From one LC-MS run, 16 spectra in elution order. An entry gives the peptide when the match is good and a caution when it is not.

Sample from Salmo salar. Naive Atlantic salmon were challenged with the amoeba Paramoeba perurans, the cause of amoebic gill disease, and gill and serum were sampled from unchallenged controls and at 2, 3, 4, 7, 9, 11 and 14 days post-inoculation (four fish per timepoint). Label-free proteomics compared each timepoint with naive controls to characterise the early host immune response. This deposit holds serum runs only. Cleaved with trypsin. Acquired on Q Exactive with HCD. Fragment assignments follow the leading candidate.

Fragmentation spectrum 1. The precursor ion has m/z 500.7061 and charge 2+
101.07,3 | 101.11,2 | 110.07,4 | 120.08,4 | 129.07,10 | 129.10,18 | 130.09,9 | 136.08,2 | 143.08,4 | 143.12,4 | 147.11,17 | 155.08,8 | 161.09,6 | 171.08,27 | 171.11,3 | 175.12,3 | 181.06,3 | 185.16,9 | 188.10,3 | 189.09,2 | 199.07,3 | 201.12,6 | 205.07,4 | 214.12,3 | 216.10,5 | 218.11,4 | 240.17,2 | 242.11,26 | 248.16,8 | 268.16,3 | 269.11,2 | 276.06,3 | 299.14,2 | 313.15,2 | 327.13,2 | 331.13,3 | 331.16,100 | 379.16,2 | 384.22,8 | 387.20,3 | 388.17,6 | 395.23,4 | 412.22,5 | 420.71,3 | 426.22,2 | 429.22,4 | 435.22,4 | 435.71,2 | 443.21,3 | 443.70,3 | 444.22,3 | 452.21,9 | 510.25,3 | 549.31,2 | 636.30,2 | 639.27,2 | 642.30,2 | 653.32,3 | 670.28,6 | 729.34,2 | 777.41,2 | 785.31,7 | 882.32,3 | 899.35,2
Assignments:
101.11  imm K
120.08  imm F
129.10  y1-H2O
130.09  y1-NH3
147.11  y1
188.10  a2
199.07  b2-NH3
216.10  b2
248.16  y2
327.13  y5-NH3++
331.13  b3
395.23  y3
510.25  y4
670.28  y5
785.31  y6
899.35  y7
Top hit: TNDC[+57.0215]DFTK (confidence 99%)
Mods: carbamidomethylation on C4; Precursor mass error: +0.9 ppm

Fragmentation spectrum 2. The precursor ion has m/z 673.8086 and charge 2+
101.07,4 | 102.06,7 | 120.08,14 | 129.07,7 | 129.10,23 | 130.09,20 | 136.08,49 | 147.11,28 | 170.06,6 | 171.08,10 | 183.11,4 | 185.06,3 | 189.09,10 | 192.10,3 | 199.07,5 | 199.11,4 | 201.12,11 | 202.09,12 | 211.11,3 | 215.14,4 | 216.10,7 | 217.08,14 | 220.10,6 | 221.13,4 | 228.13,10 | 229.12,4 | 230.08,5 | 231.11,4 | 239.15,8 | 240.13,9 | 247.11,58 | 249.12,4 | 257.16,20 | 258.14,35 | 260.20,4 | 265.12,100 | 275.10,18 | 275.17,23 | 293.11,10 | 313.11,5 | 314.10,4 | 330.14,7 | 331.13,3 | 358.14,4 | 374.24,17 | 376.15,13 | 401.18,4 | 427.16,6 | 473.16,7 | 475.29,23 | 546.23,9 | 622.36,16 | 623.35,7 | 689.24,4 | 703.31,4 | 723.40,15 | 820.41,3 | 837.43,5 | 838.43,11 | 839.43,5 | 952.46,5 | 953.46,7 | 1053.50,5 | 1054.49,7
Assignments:
101.07  imm Q
102.06  a1
120.08  imm F
129.10  y1-H2O
130.09  y1-NH3
136.08  imm Y
147.11  y1
183.11  internal TV-H2O
189.09  internal TD-CO
199.07  internal TD-H2O
201.12  internal TV
217.08  internal TD
221.13  internal TF-CO
228.13  internal VQ
231.11  internal TF-H2O
249.12  internal TF
257.16  y2-H2O
258.14  y2-NH3
265.12  a2
275.10  b2-H2O
275.17  y2
293.11  b2
374.24  y3
376.15  b3-H2O
475.29  y4
622.36  y5
723.40  y6
820.41  y7-H2O
838.43  y7
953.46  y8
1054.49  y9
Top hit: EYTDN[+0.9840]TFTVQK (confidence 98%)
Mods: deamidation on N5; Precursor mass error: -0.8 ppm

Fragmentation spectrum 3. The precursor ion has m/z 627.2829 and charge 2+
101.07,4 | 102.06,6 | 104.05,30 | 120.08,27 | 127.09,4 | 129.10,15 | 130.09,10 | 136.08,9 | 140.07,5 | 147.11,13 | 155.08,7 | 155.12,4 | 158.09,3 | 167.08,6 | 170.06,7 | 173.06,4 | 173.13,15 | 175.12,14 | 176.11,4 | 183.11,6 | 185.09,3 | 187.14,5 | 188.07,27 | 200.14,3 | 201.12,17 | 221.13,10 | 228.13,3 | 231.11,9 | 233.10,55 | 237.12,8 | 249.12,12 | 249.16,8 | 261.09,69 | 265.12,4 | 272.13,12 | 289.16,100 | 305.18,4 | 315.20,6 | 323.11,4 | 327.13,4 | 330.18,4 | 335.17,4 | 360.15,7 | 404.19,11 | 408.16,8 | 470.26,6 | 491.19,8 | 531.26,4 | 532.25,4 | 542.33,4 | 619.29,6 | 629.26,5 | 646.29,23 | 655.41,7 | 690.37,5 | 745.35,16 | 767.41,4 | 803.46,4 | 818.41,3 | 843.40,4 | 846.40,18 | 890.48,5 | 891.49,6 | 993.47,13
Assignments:
101.07  imm Q
102.06  imm E
104.05  imm M
120.08  imm F
158.09  y1-NH3
173.13  internal TV-CO
175.12  y1
183.11  internal TV-H2O
201.12  internal TV
221.13  internal FT-CO
231.11  internal FT-H2O
233.10  a2
249.12  internal FT
261.09  b2
272.13  y2-NH3
289.16  y2
404.19  y3
408.16  b3
491.19  b4-H2O
532.25  y4
629.26  y5-NH3
646.29  y5
745.35  y6
846.40  y7
993.47  y8
Top hit: MEFTVNQN[+0.9840]NR (confidence 98%)
Mods: deamidation on N8; Precursor mass error: +0.5 ppm

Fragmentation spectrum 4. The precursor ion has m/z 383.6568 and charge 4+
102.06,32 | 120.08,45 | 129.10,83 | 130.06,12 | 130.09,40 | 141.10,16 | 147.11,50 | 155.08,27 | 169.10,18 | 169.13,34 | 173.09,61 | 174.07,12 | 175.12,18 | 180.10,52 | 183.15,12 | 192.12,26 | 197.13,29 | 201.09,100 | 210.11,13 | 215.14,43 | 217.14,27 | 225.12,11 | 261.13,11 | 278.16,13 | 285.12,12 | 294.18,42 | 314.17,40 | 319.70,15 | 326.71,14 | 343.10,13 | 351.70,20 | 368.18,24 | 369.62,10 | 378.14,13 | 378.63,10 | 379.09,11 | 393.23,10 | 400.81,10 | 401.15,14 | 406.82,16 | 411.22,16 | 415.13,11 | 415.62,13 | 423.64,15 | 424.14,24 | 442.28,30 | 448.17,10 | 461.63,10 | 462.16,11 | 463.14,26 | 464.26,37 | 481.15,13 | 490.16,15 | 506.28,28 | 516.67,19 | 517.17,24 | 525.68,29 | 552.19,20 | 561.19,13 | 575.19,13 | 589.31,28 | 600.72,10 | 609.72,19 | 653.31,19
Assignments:
102.06  imm E
120.08  imm F
129.10  y1-H2O
130.09  y1-NH3
141.10  internal PA-CO
147.11  y1
169.10  internal PA
173.09  a2
201.09  b2
294.18  y2
314.17  b3
411.22  b4
423.64  y6-H2O++
481.15  y7-H2O++
490.16  y7++
516.67  y8-H2O++
517.17  y8-H2O++ iso1
525.68  y8++
552.19  y9-H2O++
561.19  y9++
600.72  y10-H2O++
609.72  y10++
Top hit: AELPAADQC[+57.0215]EDFK with a calcium ion in place of two protons (+37.947 Da); the site is not settled (confidence 90%)

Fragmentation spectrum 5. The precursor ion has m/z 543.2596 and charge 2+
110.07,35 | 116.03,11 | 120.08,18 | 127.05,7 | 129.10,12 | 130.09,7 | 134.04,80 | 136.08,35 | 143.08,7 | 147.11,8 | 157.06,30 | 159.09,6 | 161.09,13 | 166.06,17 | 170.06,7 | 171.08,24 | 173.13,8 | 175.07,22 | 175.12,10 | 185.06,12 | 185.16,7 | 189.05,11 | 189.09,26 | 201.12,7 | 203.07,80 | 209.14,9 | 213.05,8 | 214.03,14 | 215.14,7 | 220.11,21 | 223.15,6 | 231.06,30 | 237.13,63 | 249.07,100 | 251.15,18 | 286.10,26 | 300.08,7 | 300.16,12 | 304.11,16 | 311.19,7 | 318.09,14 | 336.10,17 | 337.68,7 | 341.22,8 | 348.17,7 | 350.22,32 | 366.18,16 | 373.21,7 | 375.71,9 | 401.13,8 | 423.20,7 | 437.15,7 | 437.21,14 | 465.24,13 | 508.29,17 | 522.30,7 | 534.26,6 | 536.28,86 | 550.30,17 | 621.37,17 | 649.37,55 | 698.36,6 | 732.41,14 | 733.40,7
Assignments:
110.07  imm H
116.03  y1-H2O
134.04  y1
161.09  internal TS-CO
171.08  internal TS-H2O
175.07  internal SD-CO
185.06  internal SD-H2O
189.09  internal TS
203.07  internal SD
209.14  a2
215.14  internal IT
223.15  internal HL-CO
231.06  y2-H2O
237.13  b2
249.07  y2
251.15  internal HL
286.10  internal TSD-H2O
300.16  internal LDA
304.11  internal TSD
318.09  y3-H2O
336.10  y3
350.22  b3
366.18  internal HLD
373.21  internal AITS
375.71  b7++
437.15  y4
437.21  internal HLDA
465.24  b4
508.29  a5
534.26  precursor-H2O++
536.28  b5
621.37  a6
649.37  b6
732.41  b7-H2O
Top hit: VHLDAITSDD (confidence 99%)
Mods: none; Precursor mass error: +0.9 ppm

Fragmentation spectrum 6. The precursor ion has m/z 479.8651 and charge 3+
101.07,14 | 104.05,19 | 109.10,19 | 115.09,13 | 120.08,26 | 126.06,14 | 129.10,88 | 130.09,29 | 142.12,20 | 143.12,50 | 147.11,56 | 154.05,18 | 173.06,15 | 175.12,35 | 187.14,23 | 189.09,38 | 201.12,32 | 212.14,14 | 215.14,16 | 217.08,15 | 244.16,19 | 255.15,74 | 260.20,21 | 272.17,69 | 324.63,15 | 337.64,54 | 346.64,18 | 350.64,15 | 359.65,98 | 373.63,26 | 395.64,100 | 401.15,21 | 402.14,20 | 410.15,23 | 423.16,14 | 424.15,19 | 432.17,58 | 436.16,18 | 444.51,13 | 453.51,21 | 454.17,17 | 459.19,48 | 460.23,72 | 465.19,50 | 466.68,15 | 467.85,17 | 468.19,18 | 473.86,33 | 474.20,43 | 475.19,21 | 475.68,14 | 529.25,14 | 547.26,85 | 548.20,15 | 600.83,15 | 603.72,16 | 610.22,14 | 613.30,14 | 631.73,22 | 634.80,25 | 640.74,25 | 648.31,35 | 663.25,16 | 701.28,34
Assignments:
101.07  imm Q
104.05  imm M
175.12  y1
187.14  a2
215.14  b2
255.15  y2-NH3
272.17  y2
401.15  y7++
460.23  y4
473.86  precursor-H2O+++
474.20  precursor-H2O+++ iso1
529.25  y5-H2O
547.26  y5
548.20  y9++
603.72  y10-NH3++
648.31  y6
Top hit: LTQYMDTSGMPR + a calcium ion in place of two protons (+37.947 Da) (site open) (confidence 90%)

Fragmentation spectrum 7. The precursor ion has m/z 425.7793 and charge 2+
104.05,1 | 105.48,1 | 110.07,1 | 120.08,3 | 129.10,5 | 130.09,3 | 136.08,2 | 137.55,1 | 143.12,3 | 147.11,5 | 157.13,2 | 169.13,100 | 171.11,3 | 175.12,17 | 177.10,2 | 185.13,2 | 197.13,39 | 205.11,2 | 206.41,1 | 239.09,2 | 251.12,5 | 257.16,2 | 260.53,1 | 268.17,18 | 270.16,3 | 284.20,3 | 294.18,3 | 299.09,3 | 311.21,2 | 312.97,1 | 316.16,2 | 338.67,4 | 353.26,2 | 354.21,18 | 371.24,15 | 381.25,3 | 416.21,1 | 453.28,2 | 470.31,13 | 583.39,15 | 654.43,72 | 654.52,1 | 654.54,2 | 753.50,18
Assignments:
143.12  internal VA-CO
157.13  internal AL-CO
169.13  a2
171.11  internal VA
175.12  y1
185.13  internal AL
197.13  b2
257.16  y2-NH3
268.17  b3
284.20  internal VAL
353.26  a4
354.21  y3-NH3
371.24  y3
381.25  b4
453.28  y4-NH3
470.31  y4
583.39  y5
654.43  y6
753.50  y7
Top hit: PVALVPVR (confidence 99%)
Mods: none; Precursor mass error: +0.5 ppm

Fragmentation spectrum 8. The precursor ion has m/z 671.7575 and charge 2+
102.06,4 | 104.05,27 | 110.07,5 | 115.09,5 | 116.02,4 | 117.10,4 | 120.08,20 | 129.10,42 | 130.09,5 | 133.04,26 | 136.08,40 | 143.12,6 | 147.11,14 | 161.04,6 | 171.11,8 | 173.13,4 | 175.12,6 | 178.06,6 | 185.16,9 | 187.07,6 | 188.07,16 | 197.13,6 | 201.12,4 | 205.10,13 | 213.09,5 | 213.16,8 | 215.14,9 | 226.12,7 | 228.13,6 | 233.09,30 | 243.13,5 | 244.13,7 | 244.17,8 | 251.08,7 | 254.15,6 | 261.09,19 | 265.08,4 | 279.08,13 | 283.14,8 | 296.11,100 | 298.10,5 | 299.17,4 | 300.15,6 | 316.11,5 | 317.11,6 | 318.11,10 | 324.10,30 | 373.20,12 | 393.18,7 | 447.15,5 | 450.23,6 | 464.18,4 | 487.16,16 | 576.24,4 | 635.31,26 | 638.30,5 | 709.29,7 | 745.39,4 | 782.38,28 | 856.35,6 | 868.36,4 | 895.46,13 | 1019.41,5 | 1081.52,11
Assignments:
104.05  imm M
120.08  imm F
133.04  a1
136.08  imm Y
265.08  y2
296.11  a2
317.11  internal SND
324.10  b2
393.18  y3
464.18  internal FSND
487.16  b3
709.29  y6
856.35  y7
1019.41  y8
Top hit: C[+57.0215]YYFSNDKMD (confidence 70%) / another sequence or form (confidence 30%)

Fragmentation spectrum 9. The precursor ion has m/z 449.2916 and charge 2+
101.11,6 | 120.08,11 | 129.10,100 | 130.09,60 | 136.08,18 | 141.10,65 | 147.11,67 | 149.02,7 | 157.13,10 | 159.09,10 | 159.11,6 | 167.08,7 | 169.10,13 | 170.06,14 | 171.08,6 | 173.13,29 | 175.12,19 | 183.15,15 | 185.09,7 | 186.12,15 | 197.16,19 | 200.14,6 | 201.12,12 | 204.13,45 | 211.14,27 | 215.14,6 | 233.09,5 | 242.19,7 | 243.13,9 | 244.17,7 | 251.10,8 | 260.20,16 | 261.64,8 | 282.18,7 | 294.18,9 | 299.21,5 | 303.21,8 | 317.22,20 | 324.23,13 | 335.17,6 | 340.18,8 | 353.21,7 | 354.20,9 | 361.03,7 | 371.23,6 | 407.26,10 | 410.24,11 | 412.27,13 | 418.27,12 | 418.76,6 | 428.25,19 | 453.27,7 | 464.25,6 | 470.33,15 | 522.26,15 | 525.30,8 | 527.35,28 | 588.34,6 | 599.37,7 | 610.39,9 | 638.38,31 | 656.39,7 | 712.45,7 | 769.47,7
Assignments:
101.11  imm K
129.10  y1-H2O
130.09  y1-NH3
147.11  y1
242.19  y2-H2O
260.20  y2
282.18  b2-NH3
299.21  b2
324.23  internal PLI
340.18  internal LEP
410.24  b3-H2O
428.25  b3
453.27  internal LEPL
470.33  y4
525.30  b4
599.37  y5
610.39  a5
638.38  b5
712.45  y6
Top hit: K[+57.0215]LEPLIK (confidence 70%) / another sequence or form (confidence 30%)

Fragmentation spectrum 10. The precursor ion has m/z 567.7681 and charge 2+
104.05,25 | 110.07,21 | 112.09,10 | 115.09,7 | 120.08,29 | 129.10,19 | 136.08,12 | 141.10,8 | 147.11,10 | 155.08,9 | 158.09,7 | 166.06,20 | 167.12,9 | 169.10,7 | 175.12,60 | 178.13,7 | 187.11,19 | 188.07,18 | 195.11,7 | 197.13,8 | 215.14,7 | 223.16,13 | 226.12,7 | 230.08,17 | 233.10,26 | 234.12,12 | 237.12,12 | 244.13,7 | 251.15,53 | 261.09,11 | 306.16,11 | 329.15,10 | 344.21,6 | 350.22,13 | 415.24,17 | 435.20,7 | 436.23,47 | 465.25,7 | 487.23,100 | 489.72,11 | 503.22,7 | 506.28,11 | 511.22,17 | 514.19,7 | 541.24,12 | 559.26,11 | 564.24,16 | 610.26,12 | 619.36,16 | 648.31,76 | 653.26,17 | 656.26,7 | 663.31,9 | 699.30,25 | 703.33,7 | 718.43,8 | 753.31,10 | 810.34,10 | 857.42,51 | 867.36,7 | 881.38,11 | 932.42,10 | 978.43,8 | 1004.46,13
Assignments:
110.07  imm H
112.09  imm R-NH3
120.08  imm F
158.09  y1-NH3
175.12  y1
223.16  a2
230.08  internal DN
251.15  b2
350.22  b3
436.23  y3
487.23  b4
511.22  y8++
559.26  precursor-NH3++
648.31  y5
699.30  b6
867.36  y7-NH3
Top hit: LHVDPDNFR + a sodium ion in place of a proton (+21.982 Da) (site open) (confidence 90%)

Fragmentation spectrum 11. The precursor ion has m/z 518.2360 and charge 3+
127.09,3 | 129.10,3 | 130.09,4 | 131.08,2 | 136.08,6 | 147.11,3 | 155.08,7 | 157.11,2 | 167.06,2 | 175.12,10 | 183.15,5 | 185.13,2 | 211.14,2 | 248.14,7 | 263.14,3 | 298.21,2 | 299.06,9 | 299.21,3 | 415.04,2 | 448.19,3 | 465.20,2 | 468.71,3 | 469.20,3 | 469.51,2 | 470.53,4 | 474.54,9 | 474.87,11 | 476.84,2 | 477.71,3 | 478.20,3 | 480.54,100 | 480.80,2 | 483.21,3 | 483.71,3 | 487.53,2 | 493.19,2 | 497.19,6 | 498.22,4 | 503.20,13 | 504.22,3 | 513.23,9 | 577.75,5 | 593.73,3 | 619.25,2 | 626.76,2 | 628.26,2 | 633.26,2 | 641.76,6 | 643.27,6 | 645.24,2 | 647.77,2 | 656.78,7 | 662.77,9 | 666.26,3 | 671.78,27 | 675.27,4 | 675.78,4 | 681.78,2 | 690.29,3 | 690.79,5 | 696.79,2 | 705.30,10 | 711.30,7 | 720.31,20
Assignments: none made
Top hit: unassigned

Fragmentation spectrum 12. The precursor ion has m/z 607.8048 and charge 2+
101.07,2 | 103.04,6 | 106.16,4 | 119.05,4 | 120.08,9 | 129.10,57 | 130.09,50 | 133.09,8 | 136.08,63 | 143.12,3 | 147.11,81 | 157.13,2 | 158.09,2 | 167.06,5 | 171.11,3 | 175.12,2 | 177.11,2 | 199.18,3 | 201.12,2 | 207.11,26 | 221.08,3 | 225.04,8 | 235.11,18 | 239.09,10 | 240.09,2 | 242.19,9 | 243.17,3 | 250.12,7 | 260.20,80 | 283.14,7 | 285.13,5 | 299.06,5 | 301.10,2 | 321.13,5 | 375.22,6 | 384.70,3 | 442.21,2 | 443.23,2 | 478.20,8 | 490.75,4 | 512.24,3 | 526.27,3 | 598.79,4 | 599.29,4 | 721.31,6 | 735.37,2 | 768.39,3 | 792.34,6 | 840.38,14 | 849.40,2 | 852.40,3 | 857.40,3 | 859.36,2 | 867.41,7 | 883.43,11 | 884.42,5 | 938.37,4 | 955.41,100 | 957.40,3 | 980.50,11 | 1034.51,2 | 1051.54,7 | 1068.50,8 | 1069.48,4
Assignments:
101.07  imm Q
129.10  y1-H2O
130.09  y1-NH3
136.08  imm Y
147.11  y1
207.11  a2
235.11  b2
242.19  y2-H2O
243.17  y2-NH3
260.20  y2
375.22  y3
490.75  y8++
512.24  y4
526.27  y9++
598.79  precursor-H2O++
599.29  precursor-NH3++
735.37  y6-H2O
840.38  b7
849.40  y7-H2O
867.41  y7
955.41  b8
980.50  y8
1034.51  y9-NH3
1051.54  y9
1068.50  b9
Top hit: YALNQIDDIK and a sodium ion in place of a proton (+21.982 Da), position not fixed by the fragments (confidence 90%)

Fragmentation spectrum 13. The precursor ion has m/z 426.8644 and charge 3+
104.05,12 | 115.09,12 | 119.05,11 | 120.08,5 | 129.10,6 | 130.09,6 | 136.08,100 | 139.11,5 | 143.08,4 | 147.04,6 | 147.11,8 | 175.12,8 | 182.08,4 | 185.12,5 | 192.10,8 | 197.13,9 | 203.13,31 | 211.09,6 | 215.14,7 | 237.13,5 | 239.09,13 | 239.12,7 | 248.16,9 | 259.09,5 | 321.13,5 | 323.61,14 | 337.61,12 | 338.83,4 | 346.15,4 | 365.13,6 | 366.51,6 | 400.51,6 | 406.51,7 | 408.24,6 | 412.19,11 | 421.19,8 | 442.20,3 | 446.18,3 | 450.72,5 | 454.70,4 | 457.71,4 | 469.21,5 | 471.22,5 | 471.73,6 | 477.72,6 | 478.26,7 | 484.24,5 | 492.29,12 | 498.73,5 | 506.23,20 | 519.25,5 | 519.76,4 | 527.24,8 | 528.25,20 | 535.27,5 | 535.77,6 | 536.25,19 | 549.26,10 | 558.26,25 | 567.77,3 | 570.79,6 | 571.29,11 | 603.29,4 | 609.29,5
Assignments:
120.08  imm F
136.08  imm Y
175.12  y1
237.13  a2
338.83  y8+++
421.19  precursor-NH3+++
442.20  y7-NH3++
450.72  y7++
492.29  y4
498.73  y8-H2O++
549.26  y9-H2O++
558.26  y9++
Top hit: YTNQELGFIR with a calcium ion in place of two protons (+37.947 Da) (unlocalised) (confidence 25%) / another sequence or form (confidence 75%)

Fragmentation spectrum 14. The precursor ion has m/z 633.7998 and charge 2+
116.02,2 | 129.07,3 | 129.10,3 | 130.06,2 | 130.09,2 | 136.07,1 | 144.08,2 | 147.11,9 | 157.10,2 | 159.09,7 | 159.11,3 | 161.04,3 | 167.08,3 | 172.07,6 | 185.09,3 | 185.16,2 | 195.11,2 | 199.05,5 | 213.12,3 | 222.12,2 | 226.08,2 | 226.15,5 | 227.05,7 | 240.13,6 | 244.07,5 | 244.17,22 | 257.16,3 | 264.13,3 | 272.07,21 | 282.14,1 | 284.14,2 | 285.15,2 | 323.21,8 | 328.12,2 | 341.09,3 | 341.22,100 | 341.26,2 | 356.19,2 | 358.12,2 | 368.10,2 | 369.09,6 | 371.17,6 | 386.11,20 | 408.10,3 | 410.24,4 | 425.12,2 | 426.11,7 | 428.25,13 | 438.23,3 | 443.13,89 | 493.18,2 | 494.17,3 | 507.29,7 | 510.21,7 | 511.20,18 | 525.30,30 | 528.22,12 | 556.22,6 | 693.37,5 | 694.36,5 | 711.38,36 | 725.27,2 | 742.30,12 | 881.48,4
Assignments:
129.10  y1-H2O
130.09  y1-NH3
144.08  internal NG-CO
147.11  y1
157.10  internal PS-CO
159.09  imm W
167.08  internal PS-H2O
172.07  internal NG
185.09  internal PS
195.11  internal PP
226.08  internal Q[-17.0265]N
226.15  y2-H2O
244.07  a2
244.17  y2
264.13  internal PSP-H2O
272.07  b2
282.14  internal PSP
284.14  internal WP
285.15  internal NGI
323.21  y3-H2O
341.22  y3
356.19  y6++
358.12  a3
368.10  b3-H2O
369.09  b3-NH3
371.17  internal WPS
386.11  b3
410.24  y4-H2O
425.12  b4-H2O
426.11  b4-NH3
428.25  y4
443.13  b4
507.29  y5-H2O
525.30  y5
528.22  a5
556.22  b5
693.37  y6-H2O
694.36  y6-NH3
711.38  y6
725.27  b6-NH3
742.30  b6
881.48  y8
Top hit: C[+57.0215]Q[-17.0265]NGIWPSPPK (confidence 55%) / C[+57.0215]QN[-17.0265]GIWPSPPK (confidence 20%) / another sequence or form (confidence 25%)

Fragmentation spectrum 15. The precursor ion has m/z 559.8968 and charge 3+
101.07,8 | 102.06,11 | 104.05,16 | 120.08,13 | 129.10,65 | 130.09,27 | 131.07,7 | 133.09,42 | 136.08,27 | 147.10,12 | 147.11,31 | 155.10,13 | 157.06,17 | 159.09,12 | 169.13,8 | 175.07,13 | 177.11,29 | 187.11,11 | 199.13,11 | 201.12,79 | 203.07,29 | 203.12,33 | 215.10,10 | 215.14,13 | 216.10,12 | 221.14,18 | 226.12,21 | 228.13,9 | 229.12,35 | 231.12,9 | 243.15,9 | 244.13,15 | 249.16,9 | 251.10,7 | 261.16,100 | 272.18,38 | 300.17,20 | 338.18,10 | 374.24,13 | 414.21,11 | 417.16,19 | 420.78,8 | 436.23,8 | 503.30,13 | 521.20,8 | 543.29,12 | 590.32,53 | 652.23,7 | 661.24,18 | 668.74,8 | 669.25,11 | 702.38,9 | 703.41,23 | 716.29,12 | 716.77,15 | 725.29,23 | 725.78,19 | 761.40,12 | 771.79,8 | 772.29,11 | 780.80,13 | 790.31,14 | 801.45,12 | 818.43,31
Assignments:
102.06  imm E
104.05  imm M
129.10  y1-H2O
130.09  y1-NH3
147.11  y1
201.12  a2
229.12  b2
668.74  y12++
669.25  y12++ iso1
716.29  y13-H2O++
716.77  y13-NH3++
725.29  y13++
780.80  y14-H2O++
Top hit: VELMENGEVC[+57.0215]SSASK and a calcium ion in place of two protons (+37.947 Da), position not fixed by the fragments (confidence 30%) / another sequence or form (confidence 70%)

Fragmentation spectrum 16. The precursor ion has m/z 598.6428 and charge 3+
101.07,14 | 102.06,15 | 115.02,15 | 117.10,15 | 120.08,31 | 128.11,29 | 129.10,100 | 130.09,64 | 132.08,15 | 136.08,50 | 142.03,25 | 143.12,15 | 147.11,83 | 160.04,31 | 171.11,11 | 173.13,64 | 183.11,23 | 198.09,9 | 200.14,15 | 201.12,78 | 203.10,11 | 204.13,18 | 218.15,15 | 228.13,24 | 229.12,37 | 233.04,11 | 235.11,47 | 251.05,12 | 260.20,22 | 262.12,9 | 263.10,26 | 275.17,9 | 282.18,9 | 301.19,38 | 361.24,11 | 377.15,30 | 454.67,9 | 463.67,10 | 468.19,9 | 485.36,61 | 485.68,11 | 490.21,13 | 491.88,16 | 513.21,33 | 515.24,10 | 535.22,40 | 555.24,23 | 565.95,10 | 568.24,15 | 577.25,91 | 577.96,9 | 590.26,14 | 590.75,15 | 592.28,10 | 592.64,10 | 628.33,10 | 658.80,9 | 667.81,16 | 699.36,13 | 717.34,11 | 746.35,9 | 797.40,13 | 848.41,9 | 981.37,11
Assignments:
101.07  imm Q
102.06  imm E
129.10  y1-H2O
130.09  y1-NH3
147.11  y1
173.13  a2
183.11  b2-H2O
201.12  b2
260.20  y2
282.18  b3-H2O
361.24  y3
592.64  precursor-H2O+++
797.40  y7
Top hit: VTVQQGSPVTEGEVTLK with a sodium ion in place of a proton (+21.982 Da); the site is not settled (confidence 40%) / another sequence or form (confidence 60%)